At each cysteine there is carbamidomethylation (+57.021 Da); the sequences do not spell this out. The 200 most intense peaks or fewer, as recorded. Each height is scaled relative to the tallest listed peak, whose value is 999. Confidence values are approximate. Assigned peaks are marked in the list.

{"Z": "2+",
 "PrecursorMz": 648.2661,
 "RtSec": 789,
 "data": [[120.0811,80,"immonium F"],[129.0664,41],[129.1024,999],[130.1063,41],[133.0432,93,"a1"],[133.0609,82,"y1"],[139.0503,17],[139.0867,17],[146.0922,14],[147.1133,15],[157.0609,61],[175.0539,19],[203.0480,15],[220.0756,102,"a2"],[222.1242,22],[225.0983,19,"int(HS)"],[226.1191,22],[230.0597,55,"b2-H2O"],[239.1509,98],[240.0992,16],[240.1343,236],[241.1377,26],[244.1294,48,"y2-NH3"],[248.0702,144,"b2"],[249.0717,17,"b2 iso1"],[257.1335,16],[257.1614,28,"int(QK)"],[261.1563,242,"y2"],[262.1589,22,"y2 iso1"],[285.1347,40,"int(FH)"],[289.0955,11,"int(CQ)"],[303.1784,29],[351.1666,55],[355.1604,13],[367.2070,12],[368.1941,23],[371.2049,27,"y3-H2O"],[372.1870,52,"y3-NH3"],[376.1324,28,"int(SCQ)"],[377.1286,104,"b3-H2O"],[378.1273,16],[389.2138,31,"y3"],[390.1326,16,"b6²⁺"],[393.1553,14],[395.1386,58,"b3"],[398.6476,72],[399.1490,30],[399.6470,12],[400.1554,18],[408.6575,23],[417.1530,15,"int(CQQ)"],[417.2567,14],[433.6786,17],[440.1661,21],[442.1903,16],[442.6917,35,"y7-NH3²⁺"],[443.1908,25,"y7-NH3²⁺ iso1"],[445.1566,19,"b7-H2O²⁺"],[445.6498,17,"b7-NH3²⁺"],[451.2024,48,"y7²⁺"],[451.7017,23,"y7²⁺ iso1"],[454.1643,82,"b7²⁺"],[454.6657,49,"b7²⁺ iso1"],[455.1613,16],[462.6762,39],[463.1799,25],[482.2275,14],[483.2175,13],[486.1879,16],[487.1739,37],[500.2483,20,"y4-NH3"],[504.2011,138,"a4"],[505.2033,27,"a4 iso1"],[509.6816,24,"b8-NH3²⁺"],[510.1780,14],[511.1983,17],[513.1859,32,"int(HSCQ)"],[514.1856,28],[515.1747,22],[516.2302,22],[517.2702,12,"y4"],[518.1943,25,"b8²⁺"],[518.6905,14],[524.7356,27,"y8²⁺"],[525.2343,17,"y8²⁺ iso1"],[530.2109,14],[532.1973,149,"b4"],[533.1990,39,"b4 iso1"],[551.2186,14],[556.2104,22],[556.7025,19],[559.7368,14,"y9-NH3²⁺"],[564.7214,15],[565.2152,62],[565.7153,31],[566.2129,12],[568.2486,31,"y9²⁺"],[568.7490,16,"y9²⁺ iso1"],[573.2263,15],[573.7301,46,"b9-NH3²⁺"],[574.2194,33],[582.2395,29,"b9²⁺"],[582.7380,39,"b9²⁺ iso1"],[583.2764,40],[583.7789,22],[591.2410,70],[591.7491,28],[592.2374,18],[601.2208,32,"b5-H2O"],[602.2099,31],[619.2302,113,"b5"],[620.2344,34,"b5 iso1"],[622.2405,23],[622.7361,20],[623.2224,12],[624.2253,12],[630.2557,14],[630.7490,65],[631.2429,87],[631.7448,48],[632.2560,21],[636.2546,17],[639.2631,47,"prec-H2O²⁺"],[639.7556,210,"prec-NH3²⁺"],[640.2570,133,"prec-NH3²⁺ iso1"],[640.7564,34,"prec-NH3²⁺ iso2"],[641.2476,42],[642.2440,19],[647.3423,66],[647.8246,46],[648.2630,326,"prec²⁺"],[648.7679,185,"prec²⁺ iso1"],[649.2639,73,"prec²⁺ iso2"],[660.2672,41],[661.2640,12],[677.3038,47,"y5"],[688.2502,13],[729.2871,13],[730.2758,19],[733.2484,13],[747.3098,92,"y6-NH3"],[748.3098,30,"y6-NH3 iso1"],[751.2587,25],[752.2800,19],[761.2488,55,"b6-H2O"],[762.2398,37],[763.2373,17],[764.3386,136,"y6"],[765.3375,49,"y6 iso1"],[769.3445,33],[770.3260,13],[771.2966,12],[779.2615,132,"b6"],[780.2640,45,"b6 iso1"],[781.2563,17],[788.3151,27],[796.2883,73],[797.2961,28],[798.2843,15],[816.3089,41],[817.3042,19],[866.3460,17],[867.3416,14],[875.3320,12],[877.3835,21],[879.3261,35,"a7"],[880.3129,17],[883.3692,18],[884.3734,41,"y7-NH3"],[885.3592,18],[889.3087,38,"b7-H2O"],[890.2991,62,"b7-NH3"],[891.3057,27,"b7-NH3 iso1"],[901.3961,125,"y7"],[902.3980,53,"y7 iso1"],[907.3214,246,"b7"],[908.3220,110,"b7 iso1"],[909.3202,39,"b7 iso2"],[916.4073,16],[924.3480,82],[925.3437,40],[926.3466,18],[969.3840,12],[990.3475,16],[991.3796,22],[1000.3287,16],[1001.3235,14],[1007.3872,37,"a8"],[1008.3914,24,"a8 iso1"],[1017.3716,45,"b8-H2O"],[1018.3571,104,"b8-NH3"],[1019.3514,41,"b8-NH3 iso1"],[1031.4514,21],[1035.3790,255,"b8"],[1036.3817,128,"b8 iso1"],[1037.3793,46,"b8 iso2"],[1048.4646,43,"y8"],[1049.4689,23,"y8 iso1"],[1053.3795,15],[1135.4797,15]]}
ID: CSFHSCQQKN
Probability correct: 99%
Chemical formula: C51H78N18O18S2 | Explained intensity: 57% | Backbone bonds with an ion: 9 of 9 | Observed mass: 1294.518 Da | Order not shown by the fragments: none

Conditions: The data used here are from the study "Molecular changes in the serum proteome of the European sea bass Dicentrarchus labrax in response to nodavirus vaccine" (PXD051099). Organism of origin: Dicentrarchus labrax. Digestion: trypsin. Instrument of acquisition: Orbitrap Exploris 480.